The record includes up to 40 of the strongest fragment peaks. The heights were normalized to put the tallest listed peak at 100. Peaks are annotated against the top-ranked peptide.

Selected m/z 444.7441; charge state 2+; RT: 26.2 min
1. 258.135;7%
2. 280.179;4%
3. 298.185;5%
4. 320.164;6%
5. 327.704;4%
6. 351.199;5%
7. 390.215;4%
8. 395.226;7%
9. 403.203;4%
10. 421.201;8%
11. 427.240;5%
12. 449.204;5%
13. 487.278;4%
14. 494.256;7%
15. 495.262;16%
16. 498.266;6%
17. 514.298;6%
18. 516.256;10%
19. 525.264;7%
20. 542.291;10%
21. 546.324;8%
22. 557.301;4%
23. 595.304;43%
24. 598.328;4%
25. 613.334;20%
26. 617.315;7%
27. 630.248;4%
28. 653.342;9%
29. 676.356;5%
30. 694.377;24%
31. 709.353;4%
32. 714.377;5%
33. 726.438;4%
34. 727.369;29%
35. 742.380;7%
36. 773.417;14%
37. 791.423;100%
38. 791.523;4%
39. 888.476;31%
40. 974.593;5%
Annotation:
395.226: b4
494.256: y4
514.298: a5
542.291: b5
595.304: y5
613.334: b6
676.356: y6-H2O
694.377: y6
714.377: a7
742.380: b7
773.417: y7-H2O
791.423: y7
888.476: precursor
Candidate peptides:
#1 PPVTFAEK: almost certain, 99%
Mods: none
Intensity explained: 61%
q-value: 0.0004
Precursor neutral mass: 887.474 Da
Residues whose order the peaks leave open: none

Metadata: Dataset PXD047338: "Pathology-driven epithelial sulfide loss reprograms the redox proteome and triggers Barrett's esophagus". The biological material was derived from Homo sapiens. Biopsies lysed in HEN buffer with NBF-Cl; persulfidated proteins enriched (dimedone-based switch) or total proteome after methanol/chloroform precipitation; trypsin digestion, HLB desalting; nanoLC C18 gradient, timsTOF Pro 2 PASEF DDA; PEAKS Online. The sample: material: esophageal biopsy. Proteins were proteolysed with trypsin. The instrument used was timsTOF Pro 2.